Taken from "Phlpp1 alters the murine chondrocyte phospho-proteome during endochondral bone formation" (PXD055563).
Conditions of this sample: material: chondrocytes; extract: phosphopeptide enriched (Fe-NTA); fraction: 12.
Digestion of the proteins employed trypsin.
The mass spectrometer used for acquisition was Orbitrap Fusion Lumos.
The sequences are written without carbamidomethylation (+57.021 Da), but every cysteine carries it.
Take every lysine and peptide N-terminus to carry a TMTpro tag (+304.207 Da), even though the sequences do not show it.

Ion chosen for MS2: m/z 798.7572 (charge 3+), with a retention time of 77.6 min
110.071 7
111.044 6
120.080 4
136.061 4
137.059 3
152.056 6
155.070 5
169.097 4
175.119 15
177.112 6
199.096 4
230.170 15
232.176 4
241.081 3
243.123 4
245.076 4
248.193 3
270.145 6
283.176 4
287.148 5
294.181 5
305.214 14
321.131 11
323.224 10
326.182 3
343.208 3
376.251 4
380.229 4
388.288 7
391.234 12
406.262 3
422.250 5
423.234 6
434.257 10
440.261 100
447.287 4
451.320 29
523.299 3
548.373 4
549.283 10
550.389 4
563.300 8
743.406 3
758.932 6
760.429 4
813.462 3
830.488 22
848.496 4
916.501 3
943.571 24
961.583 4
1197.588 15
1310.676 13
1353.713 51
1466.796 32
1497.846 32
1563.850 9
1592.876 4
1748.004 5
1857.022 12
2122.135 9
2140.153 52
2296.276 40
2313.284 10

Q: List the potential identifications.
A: EDAGKEDLPPLT[Phospho]PPAR
Confidence: secure

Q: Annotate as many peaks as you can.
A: 175.119 = y1; 343.208 = y3; 440.261 = y4; 434.257 = b1; 549.283 = b2; 1353.713 = b7; 1466.796 = b8; 1563.850 = b9; 326.182 = y3-17; 422.250 = y4-18; 423.234 = y4-17; 523.299 = y5-98; 830.488 = y8-98; 943.571 = y9-98; 1748.004 = y14-98; 1857.022 = b12-98; 406.262 = a1; 169.097 = int. PA; 245.076 = int. ED; 305.214 = tag ion

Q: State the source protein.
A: 182 kDa tankyrase-1-binding protein (Tnks1bp1, P58871), residues 120 to 135.

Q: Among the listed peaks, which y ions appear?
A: y1, y3 and y4.

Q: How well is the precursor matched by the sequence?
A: With a calculated m/z of 798.7569, the error comes to +0.4 ppm.

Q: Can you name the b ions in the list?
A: b1, b2, b7, b8 and b9.